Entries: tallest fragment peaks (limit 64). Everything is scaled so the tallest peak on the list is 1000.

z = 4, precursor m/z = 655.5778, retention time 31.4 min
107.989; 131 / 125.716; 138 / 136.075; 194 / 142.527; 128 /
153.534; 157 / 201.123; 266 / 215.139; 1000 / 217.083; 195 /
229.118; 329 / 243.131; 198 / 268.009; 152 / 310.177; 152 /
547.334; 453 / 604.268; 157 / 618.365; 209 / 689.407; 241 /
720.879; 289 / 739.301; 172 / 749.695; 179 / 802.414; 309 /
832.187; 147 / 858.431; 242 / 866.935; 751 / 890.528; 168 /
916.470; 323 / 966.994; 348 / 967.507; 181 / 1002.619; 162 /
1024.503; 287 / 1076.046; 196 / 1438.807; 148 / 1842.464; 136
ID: EILDTDTVEYEGHDISLAAPFKR
ID confidence: very strong
Precursor mass error: -1.6 ppm
Intensity explained: 71%
Protein match: Lysine--tRNA ligase (lysS, A0A4P9C887)
Position in protein: 287-309
Taxon: Eubacterium maltosivorans
Assigned peaks: 136.075: imm(Y), 201.123: internal TV, 215.139: a2, 217.083: internal DT, 229.118: internal LD, 243.131: b2, 547.334: y4, 618.365: y5, 689.407: y6, 720.879: y13^2, 802.414: y14^2, 858.431: y15-17^2, 866.935: y15^2, 916.470: y16^2, 966.994: y17^2, 1002.619: y9, 1024.503: y18^2

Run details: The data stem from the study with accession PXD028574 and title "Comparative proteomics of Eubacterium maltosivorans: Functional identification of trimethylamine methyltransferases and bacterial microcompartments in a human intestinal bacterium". Organism: Eubacterium maltosivorans. Sample details: material: cells; medium: basal medium with 2.5 g/L peptone and 2.5 g/L yeast extract; treatment: betaine; dose: 20 mM; time: late exponential phase. Enzymatic digestion was performed using trypsin. MS2 spectra: HCD, acquired on Orbitrap Exploris 480.